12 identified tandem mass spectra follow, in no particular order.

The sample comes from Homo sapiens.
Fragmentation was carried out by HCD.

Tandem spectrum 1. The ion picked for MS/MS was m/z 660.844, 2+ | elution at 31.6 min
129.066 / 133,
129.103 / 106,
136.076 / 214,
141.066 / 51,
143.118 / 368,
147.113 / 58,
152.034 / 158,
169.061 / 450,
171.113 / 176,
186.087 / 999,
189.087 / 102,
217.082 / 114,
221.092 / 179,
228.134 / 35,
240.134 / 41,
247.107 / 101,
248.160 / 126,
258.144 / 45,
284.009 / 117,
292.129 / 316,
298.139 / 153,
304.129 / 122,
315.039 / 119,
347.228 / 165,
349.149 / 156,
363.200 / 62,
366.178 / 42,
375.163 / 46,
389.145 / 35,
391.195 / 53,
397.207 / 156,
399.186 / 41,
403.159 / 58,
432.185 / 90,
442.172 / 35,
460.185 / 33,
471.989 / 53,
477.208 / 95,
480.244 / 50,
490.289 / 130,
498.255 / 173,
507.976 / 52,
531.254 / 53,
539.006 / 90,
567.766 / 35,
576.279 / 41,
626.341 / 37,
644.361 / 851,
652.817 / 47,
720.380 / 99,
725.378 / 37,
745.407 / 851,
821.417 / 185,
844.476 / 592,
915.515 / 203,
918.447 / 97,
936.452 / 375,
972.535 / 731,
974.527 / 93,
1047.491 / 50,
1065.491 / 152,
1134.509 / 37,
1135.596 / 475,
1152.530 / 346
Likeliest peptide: GQYGAVTPAEVTK, secure
Modified residues: none
Molecular formula: C58H93N15O20
Species: Homo sapiens
Measured neutral mass: 1319.673 Da
Ions assigned:
* 129.066 = internal-GA
* 129.103 = y1-H2O
* 136.076 = immonium Y
* 143.118 = internal-AV-CO
* 147.113 = y1
* 169.061 = b2-NH3
* 171.113 = internal-AV
* 186.087 = b2
* 221.092 = internal-YG
* 228.134 = internal-GAV
* 248.160 = y2
* 292.129 = internal-QY
* 298.139 = internal-PAE
* 347.228 = y3
* 349.149 = b3
* 389.145 = b4-NH3
* 391.195 = internal-YGAV
* 397.207 = internal-PAEV
* 399.186 = internal-TPAE
* 460.185 = b5-NH3
* 477.208 = b5
* 498.255 = internal-PAEVT
* 576.279 = b6
* 644.361 = y6
* 745.407 = y7
* 844.476 = y8
* 915.515 = y9
* 972.535 = y10
* 1135.596 = y11

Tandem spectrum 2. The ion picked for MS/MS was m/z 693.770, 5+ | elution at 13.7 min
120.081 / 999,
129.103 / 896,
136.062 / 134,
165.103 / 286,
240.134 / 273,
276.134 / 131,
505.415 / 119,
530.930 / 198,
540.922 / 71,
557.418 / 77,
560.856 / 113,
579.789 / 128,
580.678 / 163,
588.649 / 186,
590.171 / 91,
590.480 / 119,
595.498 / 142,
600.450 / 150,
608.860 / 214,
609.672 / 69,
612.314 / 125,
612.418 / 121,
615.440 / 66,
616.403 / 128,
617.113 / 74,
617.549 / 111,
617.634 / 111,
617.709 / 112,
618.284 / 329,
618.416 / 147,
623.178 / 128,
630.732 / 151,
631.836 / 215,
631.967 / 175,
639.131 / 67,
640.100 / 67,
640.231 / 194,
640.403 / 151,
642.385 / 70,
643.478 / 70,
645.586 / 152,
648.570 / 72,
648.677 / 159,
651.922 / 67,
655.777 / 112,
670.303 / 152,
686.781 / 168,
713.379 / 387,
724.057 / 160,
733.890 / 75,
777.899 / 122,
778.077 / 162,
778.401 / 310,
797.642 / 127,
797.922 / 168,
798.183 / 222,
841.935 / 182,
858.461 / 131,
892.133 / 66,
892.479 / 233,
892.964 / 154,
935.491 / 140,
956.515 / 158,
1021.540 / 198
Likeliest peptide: FQKEKETGALYKEKTKEPSREGPQKREEL with an M+1 precursor, probable
Modified residues: none
Molecular formula: C151H247N43O50
Species: Homo sapiens
Measured neutral mass: 3463.814 Da (M+1 peak)
Ions assigned:
* 120.081 = immonium F
* 276.134 = b2
* 713.379 = y12++
* 777.899 = y13++
* 778.077 = y19+++
* 778.401 = y13++ isotope
* 841.935 = y14++
* 858.461 = y22+++
* 892.133 = y23+++
* 892.479 = y15++
* 956.515 = y8

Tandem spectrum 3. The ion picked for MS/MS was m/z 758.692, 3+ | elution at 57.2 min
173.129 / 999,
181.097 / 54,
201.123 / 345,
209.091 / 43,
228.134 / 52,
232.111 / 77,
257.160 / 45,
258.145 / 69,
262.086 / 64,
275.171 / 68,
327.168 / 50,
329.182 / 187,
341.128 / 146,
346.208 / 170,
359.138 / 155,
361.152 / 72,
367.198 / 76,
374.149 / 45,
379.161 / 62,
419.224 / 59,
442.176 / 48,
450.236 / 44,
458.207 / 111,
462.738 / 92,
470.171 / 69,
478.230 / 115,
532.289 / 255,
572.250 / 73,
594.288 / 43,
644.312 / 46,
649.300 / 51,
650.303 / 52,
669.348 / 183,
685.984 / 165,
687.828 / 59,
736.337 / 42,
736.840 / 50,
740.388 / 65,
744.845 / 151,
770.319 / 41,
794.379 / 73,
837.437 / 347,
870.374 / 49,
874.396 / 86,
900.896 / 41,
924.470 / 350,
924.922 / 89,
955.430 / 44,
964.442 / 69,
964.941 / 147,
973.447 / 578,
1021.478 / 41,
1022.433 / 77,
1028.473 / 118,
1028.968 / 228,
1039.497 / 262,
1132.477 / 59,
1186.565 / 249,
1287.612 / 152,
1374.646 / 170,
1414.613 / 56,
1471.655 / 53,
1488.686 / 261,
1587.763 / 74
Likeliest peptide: TVQPTC[+57.0215]VNSTFDSPAHWAQK, secure
Modified residues: carbamidomethylation on C6
Molecular formula: C99H148N28O32S
Species: Homo sapiens
Measured neutral mass: 2273.054 Da
Ions assigned:
* 173.129 = a2
* 201.123 = b2
* 228.134 = internal-VQ
* 257.160 = y2-H2O
* 258.145 = y2-NH3
* 262.086 = internal-TC[+57.0215]
* 275.171 = y2
* 327.168 = internal-QPT
* 329.182 = b3
* 341.128 = internal-PTC[+57.0215]-H2O
* 346.208 = y3
* 359.138 = internal-PTC[+57.0215]
* 361.152 = internal-TC[+57.0215]V
* 374.149 = internal-C[+57.0215]VN
* 419.224 = y7++
* 458.207 = internal-PTC[+57.0215]V
* 462.738 = y8++
* 532.289 = y4
* 572.250 = internal-PTC[+57.0215]VN
* 644.312 = y11++
* 649.300 = y17+++
* 669.348 = y5
* 687.828 = y12++
* 736.337 = y13-NH3++
* 736.840 = y13-NH3++ isotope
* 740.388 = y6
* 744.845 = y13++
* 794.379 = y14++
* 837.437 = y7
* 874.396 = y15++
* 924.470 = y8
* 924.922 = y16++
* 964.442 = y17-H2O++
* 964.941 = b17++
* 973.447 = y17++
* 1021.478 = y9-H2O
* 1028.473 = y18-H2O++
* 1028.968 = y18-NH3++
* 1039.497 = y9
* 1186.565 = y10
* 1287.612 = y11
* 1374.646 = y12
* 1471.655 = y13-NH3
* 1488.686 = y13
* 1587.763 = y14

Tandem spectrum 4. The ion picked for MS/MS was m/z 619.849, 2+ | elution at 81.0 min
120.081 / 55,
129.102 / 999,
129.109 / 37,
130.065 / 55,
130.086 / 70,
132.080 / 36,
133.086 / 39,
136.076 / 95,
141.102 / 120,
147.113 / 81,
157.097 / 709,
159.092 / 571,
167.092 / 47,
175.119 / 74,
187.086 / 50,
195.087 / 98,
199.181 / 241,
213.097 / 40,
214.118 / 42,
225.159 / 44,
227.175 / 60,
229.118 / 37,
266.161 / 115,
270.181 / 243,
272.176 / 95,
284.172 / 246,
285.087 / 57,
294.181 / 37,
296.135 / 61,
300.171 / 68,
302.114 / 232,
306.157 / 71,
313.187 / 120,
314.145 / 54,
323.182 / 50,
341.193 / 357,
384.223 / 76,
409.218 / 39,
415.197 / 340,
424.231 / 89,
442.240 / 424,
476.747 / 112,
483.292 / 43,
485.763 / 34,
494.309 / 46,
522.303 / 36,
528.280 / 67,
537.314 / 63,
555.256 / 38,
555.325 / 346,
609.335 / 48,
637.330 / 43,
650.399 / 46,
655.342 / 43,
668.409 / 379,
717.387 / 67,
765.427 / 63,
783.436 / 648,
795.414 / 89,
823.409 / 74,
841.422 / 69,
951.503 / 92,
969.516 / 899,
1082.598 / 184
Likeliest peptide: [+43.0058]-IIWDILTGHK, secure
Modified residues: carbamylation on the N-terminus
Molecular formula: C58H91N15O15
Species: Homo sapiens
Measured neutral mass: 1237.683 Da
Ions assigned:
* 129.102 = a1
* 130.086 = y1-NH3
* 147.113 = y1
* 157.097 = b1
* 159.092 = immonium W
* 167.092 = internal-GH-CO
* 195.087 = internal-GH
* 199.181 = internal-IL-CO
* 227.175 = internal-IL
* 229.118 = internal-DI
* 266.161 = y2-H2O
* 270.181 = b2
* 272.176 = internal-IW-CO
* 284.172 = y2
* 296.135 = internal-TGH
* 300.171 = internal-IW
* 302.114 = internal-WD
* 323.182 = y3-H2O
* 341.193 = y3
* 409.218 = internal-LTGH
* 415.197 = internal-IWD
* 424.231 = y4-H2O
* 442.240 = y4
* 476.747 = y8-NH3++
* 528.280 = internal-IWDI
* 537.314 = y5-H2O
* 555.325 = y5
* 650.399 = y6-H2O
* 668.409 = y6
* 765.427 = y7-H2O
* 783.436 = y7
* 951.503 = y8-H2O
* 969.516 = y8
* 1082.598 = y9

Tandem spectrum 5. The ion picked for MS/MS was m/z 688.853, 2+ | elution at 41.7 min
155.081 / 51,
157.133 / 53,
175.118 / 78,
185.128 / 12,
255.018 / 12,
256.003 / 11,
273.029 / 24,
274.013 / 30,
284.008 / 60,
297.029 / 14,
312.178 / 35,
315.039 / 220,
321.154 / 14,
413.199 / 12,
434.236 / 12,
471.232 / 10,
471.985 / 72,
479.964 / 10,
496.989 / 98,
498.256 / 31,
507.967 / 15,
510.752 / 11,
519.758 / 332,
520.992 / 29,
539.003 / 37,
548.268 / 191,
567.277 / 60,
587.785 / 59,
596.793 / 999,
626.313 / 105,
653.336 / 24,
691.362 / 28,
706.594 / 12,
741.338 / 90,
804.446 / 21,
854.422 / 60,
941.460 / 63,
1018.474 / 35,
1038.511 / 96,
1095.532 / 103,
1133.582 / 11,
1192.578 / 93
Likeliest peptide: ALPGPSLDQWHR, secure
Modified residues: none
Molecular formula: C62H93N19O17
Species: Homo sapiens
Measured neutral mass: 1375.691 Da
Ions assigned:
* 155.081 = internal-PG
* 157.133 = a2
* 175.118 = y1
* 185.128 = b2
* 312.178 = y2
* 413.199 = internal-PSLD
* 471.232 = y7++
* 498.256 = y3
* 510.752 = y8-H2O++
* 519.758 = y8++
* 548.268 = y9++
* 567.277 = internal-PGPSLD
* 587.785 = y10-H2O++
* 596.793 = y10++
* 626.313 = y4
* 653.336 = y11++
* 741.338 = y5
* 854.422 = y6
* 941.460 = y7
* 1038.511 = y8
* 1095.532 = y9
* 1192.578 = y10

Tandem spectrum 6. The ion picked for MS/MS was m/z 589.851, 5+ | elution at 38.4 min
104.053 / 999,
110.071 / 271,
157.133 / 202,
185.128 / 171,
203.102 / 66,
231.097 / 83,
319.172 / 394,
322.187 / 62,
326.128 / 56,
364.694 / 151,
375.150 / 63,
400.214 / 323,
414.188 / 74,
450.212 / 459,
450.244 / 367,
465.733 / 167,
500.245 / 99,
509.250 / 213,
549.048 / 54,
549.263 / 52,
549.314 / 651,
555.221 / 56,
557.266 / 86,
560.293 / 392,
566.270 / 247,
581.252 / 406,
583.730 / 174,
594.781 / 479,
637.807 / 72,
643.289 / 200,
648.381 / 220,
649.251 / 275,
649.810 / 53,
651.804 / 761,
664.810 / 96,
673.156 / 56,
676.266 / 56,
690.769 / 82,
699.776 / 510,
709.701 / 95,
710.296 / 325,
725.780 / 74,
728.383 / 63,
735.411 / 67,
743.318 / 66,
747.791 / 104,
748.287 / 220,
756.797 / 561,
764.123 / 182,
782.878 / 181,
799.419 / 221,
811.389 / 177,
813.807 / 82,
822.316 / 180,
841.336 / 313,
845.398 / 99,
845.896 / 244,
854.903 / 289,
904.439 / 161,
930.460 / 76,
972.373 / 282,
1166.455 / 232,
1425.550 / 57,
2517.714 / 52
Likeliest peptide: ALTHHPAAMSNGNMNTMGHMMEMMGSR, secure
Modified residues: none
Molecular formula: C116H189N39O37S7
Species: Homo sapiens
Measured neutral mass: 2944.219 Da
Ions assigned:
* 104.053 = immonium M
* 110.071 = immonium H
* 157.133 = a2
* 185.128 = b2
* 319.172 = y3
* 326.128 = internal-MGH
* 364.694 = b7++
* 400.214 = b8++
* 450.212 = y4
* 465.733 = b9++
* 500.245 = b10-H2O++
* 509.250 = b10++
* 555.221 = y9++
* 557.266 = b11-H2O++
* 560.293 = b5
* 566.270 = b11++
* 581.252 = y5
* 583.730 = y10++
* 594.781 = b12++
* 643.289 = b13-NH3++
* 649.251 = y11++
* 651.804 = b13++
* 690.769 = y12-H2O++
* 699.776 = y12++
* 710.296 = y6
* 728.383 = b7
* 747.791 = y13-H2O++
* 748.287 = y13-NH3++
* 756.797 = y13++
* 799.419 = b8
* 813.807 = y14-NH3++
* 822.316 = y14++
* 841.336 = y7
* 930.460 = b9
* 972.373 = y8
* 1166.455 = y10

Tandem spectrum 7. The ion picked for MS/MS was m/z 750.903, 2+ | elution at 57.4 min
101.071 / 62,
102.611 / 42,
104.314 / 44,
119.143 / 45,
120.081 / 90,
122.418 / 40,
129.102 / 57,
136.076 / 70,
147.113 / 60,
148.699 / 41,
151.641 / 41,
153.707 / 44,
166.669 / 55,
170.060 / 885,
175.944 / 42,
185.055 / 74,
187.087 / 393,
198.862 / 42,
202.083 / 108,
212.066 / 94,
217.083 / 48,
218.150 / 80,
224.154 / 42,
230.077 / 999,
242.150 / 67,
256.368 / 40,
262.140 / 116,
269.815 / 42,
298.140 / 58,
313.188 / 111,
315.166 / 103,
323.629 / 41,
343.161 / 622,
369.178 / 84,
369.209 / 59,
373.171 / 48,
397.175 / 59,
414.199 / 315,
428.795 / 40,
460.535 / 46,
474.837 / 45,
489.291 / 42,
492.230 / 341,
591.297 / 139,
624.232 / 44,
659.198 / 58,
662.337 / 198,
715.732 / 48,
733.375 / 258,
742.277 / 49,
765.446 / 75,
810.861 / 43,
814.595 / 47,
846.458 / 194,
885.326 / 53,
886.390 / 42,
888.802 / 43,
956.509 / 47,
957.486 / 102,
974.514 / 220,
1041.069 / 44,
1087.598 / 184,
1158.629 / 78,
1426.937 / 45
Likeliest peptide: DNLAIQLAAVTEDK, secure
Modified residues: none
Molecular formula: C64H109N17O24
Species: Homo sapiens
Measured neutral mass: 1499.791 Da
Ions assigned:
* 101.071 = immonium Q
* 129.102 = y1-H2O
* 147.113 = y1
* 202.083 = a2
* 212.066 = b2-H2O
* 230.077 = b2
* 242.150 = internal-IQ
* 262.140 = y2
* 313.188 = internal-AIQ
* 315.166 = a3
* 343.161 = b3
* 373.171 = y3-H2O
* 397.175 = b4-NH3
* 414.199 = b4
* 492.230 = y4
* 591.297 = y5
* 662.337 = y6
* 733.375 = y7
* 846.458 = y8
* 956.509 = y9-H2O
* 957.486 = y9-NH3
* 974.514 = y9
* 1087.598 = y10
* 1158.629 = y11

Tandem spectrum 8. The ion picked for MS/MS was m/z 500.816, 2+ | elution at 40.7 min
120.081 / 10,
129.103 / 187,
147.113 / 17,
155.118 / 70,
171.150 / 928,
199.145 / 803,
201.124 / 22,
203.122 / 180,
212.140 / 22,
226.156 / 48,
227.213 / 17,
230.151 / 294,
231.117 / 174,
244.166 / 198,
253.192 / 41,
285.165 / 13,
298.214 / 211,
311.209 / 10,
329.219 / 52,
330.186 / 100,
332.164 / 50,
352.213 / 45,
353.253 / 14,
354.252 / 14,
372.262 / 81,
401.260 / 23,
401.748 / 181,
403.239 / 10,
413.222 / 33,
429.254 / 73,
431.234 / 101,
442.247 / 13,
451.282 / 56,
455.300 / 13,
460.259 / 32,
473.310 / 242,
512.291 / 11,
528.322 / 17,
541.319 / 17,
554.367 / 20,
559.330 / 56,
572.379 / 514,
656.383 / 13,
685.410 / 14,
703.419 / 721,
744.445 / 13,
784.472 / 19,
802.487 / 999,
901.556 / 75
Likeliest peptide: VVVMVTKPK, secure
Modified residues: none
Molecular formula: C46H85N11O11S
Species: Homo sapiens
Measured neutral mass: 999.617 Da
Ions assigned:
* 129.103 = y1-H2O
* 147.113 = y1
* 171.150 = a2
* 199.145 = b2
* 201.124 = internal-VT
* 203.122 = internal-VM-CO
* 212.140 = internal-TK-H2O
* 226.156 = y2-H2O
* 230.151 = internal-TK
* 231.117 = internal-VM
* 244.166 = y2
* 298.214 = b3
* 311.209 = internal-VTK-H2O
* 329.219 = internal-VTK
* 330.186 = internal-VVM
* 332.164 = internal-MVT
* 352.213 = y6++
* 354.252 = y3-H2O
* 372.262 = y3
* 401.260 = a4
* 401.748 = y7++
* 429.254 = b4
* 431.234 = internal-VMVT
* 451.282 = y8++
* 455.300 = y4-H2O
* 460.259 = internal-MVTK
* 473.310 = y4
* 528.322 = b5
* 554.367 = y5-H2O
* 572.379 = y5
* 685.410 = y6-H2O
* 703.419 = y6
* 784.472 = y7-H2O
* 802.487 = y7
* 901.556 = y8

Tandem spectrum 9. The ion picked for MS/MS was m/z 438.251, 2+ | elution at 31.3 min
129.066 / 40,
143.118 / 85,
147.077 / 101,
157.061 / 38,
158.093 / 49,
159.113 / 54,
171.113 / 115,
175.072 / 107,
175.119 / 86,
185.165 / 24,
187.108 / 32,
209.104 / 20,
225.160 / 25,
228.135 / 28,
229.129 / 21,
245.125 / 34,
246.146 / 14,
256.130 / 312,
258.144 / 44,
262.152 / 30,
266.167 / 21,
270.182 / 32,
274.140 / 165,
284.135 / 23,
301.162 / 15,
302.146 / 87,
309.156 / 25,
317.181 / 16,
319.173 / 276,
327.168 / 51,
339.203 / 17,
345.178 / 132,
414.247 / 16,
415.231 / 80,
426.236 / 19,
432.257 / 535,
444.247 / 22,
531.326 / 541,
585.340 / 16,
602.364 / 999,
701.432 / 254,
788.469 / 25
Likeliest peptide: SSVAVLGSR, secure
Modified residues: none
Molecular formula: C36H66N12O13
Species: Homo sapiens
Measured neutral mass: 874.487 Da
Ions assigned:
* 143.118 = internal-VA-CO
* 147.077 = a2
* 157.061 = b2-H2O
* 158.093 = y1-NH3
* 159.113 = internal-SV-CO
* 171.113 = internal-VA
* 175.072 = b2
* 175.119 = y1
* 187.108 = internal-SV
* 245.125 = y2-NH3
* 246.146 = a3
* 256.130 = b3-H2O
* 258.144 = internal-SVA
* 262.152 = y2
* 266.167 = y5++
* 270.182 = internal-VAV
* 274.140 = b3
* 301.162 = y3-H2O
* 302.146 = y3-NH3
* 317.181 = a4
* 319.173 = y3
* 327.168 = b4-H2O
* 345.178 = b4
* 414.247 = y4-H2O
* 415.231 = y4-NH3
* 426.236 = b5-H2O
* 432.257 = y4
* 444.247 = b5
* 531.326 = y5
* 585.340 = y6-NH3
* 602.364 = y6
* 701.432 = y7
* 788.469 = y8

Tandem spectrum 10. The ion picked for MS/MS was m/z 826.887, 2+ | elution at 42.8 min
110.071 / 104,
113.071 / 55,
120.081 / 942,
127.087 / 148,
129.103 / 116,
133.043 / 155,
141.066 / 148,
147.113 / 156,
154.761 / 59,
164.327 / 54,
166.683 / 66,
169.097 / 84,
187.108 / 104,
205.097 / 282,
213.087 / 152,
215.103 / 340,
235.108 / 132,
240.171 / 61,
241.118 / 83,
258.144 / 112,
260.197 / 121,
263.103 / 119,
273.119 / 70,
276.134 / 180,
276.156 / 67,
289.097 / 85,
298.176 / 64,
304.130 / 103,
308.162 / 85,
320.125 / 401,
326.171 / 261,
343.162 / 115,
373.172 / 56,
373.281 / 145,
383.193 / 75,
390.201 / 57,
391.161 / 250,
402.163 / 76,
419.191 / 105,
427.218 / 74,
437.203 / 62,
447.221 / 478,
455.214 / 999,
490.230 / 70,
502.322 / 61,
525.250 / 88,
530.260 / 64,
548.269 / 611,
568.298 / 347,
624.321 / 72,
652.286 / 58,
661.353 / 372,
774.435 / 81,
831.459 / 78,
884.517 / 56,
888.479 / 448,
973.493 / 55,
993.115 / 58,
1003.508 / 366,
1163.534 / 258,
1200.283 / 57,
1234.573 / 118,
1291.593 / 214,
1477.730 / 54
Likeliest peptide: VDFGAC[+57.0215]DGGLLTGNEK, secure
Modified residues: carbamidomethylation on C6
Molecular formula: C69H109N19O26S
Species: Homo sapiens
Measured neutral mass: 1651.759 Da
Ions assigned:
* 120.081 = immonium F
* 129.103 = y1-H2O
* 133.043 = immonium C(cam)
* 147.113 = y1
* 187.108 = a2
* 205.097 = internal-FG
* 215.103 = b2
* 235.108 = internal-DF-CO
* 258.144 = y2-H2O
* 263.103 = internal-DF
* 273.119 = internal-TGN
* 276.134 = internal-FGA
* 276.156 = y2
* 289.097 = internal-GAC[+57.0215]
* 320.125 = internal-DFG
* 343.162 = internal-DGGL
* 373.172 = y3-NH3
* 390.201 = y3
* 391.161 = internal-DFGA
* 402.163 = internal-TGNE
* 419.191 = b4
* 447.221 = y4
* 490.230 = b5
* 530.260 = y5-H2O
* 548.269 = y5
* 661.353 = y6
* 774.435 = y7
* 831.459 = y8
* 888.479 = y9
* 1003.508 = y10
* 1163.534 = y11
* 1234.573 = y12
* 1291.593 = y13

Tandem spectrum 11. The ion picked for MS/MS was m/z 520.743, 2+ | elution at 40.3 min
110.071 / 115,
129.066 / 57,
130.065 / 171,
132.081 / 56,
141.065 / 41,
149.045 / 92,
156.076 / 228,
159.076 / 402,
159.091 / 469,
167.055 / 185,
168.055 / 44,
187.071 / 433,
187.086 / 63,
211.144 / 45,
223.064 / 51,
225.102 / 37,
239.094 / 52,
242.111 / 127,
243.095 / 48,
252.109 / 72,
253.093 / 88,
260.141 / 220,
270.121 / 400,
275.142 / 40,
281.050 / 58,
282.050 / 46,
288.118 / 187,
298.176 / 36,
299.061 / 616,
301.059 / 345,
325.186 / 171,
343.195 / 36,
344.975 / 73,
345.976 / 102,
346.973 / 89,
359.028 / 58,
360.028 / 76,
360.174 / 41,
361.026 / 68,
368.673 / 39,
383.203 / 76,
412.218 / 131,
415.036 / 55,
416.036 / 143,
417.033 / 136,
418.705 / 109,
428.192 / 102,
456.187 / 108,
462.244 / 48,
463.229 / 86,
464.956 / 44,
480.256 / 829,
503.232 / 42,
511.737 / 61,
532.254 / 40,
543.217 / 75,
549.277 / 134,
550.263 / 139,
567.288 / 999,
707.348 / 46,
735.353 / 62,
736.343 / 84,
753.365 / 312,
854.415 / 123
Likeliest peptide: DATWSPLNH, secure
Modified residues: none
Molecular formula: C46H65N13O15
Species: Homo sapiens
Measured neutral mass: 1039.471 Da
Ions assigned:
* 110.071 = immonium H
* 156.076 = y1
* 159.076 = a2
* 159.091 = immonium W
* 187.071 = b2
* 211.144 = internal-PL
* 252.109 = y2-H2O
* 253.093 = y2-NH3
* 270.121 = y2
* 275.142 = y5-H2O++
* 288.118 = b3
* 298.176 = internal-SPL
* 325.186 = internal-PLN
* 368.673 = y6-NH3++
* 383.203 = y3
* 412.218 = internal-SPLN
* 418.705 = y7-H2O++
* 456.187 = b4-H2O
* 462.244 = y4-H2O
* 463.229 = y8++
* 480.256 = y4
* 511.737 = precursor-H2O++
* 543.217 = b5-H2O
* 549.277 = y5-H2O
* 550.263 = y5-NH3
* 567.288 = y5
* 735.353 = y6-H2O
* 736.343 = y6-NH3
* 753.365 = y6
* 854.415 = y7

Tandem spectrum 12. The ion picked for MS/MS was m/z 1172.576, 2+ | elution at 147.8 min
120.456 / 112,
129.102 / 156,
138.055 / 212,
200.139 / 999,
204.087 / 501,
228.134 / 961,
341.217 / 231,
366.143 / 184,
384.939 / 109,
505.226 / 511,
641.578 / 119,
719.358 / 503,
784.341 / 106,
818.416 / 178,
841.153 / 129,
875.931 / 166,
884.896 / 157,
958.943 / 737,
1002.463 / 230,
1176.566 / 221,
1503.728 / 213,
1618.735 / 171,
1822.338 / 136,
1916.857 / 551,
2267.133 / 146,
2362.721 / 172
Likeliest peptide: NIISPSNN[+0.9840]GGNVQETVTIDNEK, probable
Modified residues: deamidation on N8
Molecular formula: C96H158N28O40
Species: Homo sapiens
Measured neutral mass: 2343.137 Da
Ions assigned:
* 129.102 = y1-H2O
* 200.139 = a2
* 228.134 = b2
* 341.217 = b3
* 505.226 = y4
* 719.358 = y6
* 818.416 = y7
* 958.943 = y18++
* 1002.463 = y19++
* 1176.566 = y10
* 1503.728 = y14
* 1618.735 = y15
* 1916.857 = y18